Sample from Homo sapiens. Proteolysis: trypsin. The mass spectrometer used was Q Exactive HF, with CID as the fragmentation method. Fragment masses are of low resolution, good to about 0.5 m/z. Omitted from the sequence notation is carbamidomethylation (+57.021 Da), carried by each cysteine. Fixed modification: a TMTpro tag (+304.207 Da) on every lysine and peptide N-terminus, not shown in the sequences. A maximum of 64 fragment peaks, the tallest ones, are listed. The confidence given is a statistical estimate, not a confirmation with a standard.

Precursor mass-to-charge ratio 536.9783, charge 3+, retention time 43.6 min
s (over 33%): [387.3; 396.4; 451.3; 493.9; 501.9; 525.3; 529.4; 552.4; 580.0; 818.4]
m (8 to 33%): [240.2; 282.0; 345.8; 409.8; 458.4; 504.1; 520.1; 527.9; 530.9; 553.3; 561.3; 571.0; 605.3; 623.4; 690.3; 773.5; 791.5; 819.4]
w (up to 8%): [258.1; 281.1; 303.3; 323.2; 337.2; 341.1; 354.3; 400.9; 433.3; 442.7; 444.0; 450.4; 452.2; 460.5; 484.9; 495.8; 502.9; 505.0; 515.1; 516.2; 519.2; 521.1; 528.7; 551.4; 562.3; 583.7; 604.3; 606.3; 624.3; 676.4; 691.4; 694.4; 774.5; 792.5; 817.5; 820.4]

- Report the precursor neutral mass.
  Using (m/z − 1.00728) × 3, the mass is 1607.913 Da.

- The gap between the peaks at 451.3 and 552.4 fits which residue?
  The separation is 101.1, consistent with threonine (T) at residue mass 101.0.

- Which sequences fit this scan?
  {"QQEQPAATK": "99%"}

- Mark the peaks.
  y1 at 451.3, y2 at 552.4, y3 at 623.4, y4 at 694.4, y5 at 791.5, y5^2+ at 396.4, y6^2+ at 460.5, y7^2+ at 525.3, b2 at 561.3, b3 at 690.3, b3^2+ at 345.8, b4 at 818.4, b4^2+ at 409.8, b5^2+ at 458.4, b6^2+ at 493.9, b7^2+ at 529.4, b8^2+ at 580.0, y3-18 at 605.3, y5-18 at 773.5, b8-18^2+ at 571.0, p-18^3+ at 530.9, y1 M+1 at 452.2, y2 M+1 at 553.3, b2 M+1 at 562.3, y3-18 M+1 at 606.3, y3 M+1 at 624.3, b3 M+1 at 691.4, y5 M+1 at 792.5, b4 M+1 at 819.4

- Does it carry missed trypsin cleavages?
  No site was missed.

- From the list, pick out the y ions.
  y1, y2, y3, y4, y5, y6 and y7.